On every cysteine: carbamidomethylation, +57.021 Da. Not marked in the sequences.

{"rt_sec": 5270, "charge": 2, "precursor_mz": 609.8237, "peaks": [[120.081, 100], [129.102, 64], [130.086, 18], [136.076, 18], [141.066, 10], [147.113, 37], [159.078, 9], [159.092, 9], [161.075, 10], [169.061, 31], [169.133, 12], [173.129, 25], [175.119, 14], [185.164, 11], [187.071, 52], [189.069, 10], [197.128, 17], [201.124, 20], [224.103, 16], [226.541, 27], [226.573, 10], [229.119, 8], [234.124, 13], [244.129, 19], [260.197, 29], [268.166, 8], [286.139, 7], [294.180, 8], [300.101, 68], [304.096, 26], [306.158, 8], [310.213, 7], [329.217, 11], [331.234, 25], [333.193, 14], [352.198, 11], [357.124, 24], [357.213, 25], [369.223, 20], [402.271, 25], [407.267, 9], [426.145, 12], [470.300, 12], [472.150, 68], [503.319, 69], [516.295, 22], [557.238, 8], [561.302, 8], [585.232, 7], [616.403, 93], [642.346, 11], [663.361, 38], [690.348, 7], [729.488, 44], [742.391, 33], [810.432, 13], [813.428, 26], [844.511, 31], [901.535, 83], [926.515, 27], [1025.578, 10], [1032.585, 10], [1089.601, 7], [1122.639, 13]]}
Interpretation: EGMGN[+0.9840]IITAALK (99%)
PTMs: deamidation on N5; Molecular formula: C52H91N13O18S; Bonds covered: 11 of 11; Order not shown by the fragments: none
Annotation: 147.113: y1, 260.197: y2, 331.234: y3, 402.271: y4, 503.319: y5, 616.403: y6, 729.488: y7, 844.511: y8, 901.535: y9, 1089.601: y11, 187.071: b2, 129.102: y1-H2O, 130.086: y1-NH3, 169.061: b2-H2O, 300.101: b3-H2O, 357.124: b4-H2O, 472.150: b5-H2O, 585.232: b6-H2O, 159.078: a2, 161.075: GM-CO internal, 189.069: GM internal, 201.124: N[+0.9840]I-CO internal, 229.119: N[+0.9840]I internal, 244.129: TAA internal, 286.139: GN[+0.9840]I internal, 304.096: MGN[+0.9840] internal, 357.213: ITAA internal

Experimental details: Sample: Fervidobacterium pennivorans DSM 9078. Conditions of this sample: strain: DSM 9078; genome: CP003260. Enzymatic digestion was performed using trypsin. Measurements were performed with Orbitrap Exploris 480 as the instrument.